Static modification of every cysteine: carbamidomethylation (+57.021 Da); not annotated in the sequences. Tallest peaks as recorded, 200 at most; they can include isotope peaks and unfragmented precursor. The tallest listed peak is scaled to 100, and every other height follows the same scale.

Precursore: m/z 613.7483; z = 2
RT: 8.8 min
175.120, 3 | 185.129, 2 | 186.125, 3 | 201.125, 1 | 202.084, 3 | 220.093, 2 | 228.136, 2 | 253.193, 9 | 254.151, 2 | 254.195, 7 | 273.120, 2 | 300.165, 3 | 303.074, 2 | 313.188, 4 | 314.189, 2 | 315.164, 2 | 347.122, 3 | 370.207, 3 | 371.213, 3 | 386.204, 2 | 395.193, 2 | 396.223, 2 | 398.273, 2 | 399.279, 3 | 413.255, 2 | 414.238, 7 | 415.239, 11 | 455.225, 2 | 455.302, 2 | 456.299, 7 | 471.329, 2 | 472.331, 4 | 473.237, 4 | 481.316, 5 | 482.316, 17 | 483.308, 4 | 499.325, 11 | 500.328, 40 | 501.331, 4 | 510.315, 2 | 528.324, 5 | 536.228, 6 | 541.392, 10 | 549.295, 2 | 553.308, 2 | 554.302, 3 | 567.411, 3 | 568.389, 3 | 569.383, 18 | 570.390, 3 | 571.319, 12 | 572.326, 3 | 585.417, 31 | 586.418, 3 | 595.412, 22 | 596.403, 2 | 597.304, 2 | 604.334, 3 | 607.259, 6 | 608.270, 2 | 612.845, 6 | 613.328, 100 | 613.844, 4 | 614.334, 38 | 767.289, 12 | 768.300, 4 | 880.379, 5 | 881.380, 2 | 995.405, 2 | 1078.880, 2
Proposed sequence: SGSDLCAGCGSR
How sure: strong
PTMs: only the fixed ones
Precursor error: +0.4 ppm
Peak labels: 175.120 y1; 347.122 b4; 536.228 y5; 607.259 y6; 767.289 y7; 880.379 y8; 881.380 y8 M+1; 995.405 y9

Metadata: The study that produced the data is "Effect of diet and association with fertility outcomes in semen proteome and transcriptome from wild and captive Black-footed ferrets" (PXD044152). The sample analysed here came from Mustela nigripes. Semen pellets lysed in RIPA buffer with protease/phosphatase inhibitors; S-Trap tryptic digestion; C18 nanoLC (60 min) on Orbitrap Exploris 480, data-dependent top-30 HCD acquisition; label-free quantification with MSFragger/IonQuant. The sample: material: semen (pooled by diet group); method: C18 nanoLC 60 min, Orbitrap Exploris 480, data-dependent acquisition. Enzyme: trypsin.